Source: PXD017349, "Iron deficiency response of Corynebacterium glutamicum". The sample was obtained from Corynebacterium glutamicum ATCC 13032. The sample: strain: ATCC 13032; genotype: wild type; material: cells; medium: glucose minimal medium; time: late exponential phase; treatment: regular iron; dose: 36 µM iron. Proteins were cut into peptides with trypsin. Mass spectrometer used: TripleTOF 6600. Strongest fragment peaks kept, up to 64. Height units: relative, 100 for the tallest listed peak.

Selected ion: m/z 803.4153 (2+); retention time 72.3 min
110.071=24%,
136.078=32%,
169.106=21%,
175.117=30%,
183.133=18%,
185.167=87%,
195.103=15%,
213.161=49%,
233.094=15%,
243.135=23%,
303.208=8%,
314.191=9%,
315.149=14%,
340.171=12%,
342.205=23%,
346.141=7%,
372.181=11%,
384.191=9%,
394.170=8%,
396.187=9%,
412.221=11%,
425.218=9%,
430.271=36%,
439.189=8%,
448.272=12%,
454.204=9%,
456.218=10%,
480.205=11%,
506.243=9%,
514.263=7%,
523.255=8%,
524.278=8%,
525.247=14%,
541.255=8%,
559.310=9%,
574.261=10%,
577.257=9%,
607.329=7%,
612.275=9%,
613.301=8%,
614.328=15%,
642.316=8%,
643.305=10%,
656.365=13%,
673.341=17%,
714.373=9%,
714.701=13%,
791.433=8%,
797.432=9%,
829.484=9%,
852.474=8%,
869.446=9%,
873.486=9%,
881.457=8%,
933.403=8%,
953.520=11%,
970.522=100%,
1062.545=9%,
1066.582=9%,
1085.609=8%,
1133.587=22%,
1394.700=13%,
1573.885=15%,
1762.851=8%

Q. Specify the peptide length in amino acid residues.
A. Number of residues: 14.

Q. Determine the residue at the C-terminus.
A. Arginine, R.

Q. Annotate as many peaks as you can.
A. y1 +R (175.117); y4 +ALA (430.271); y5 +E (559.310); y8 +SLN (873.486); y9 +P (970.522); y10 +Y (1133.587); b2 +VI (213.161); b3 +E (342.205); y9-NH3 (953.520); a2 (185.167); PSLNE internal (541.255); Y immonium (136.078)

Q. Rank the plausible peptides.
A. VIEMYPSLNEALAR (0.99)

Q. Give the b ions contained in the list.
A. b2 and b3.

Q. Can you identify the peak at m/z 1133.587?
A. mz=1133.587; ion=y10; description=the last 10 residues (YPSLNEALAR), charge 1+

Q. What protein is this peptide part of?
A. Lysine--tRNA ligase (lysS, Q8NM92), residues 340 to 353.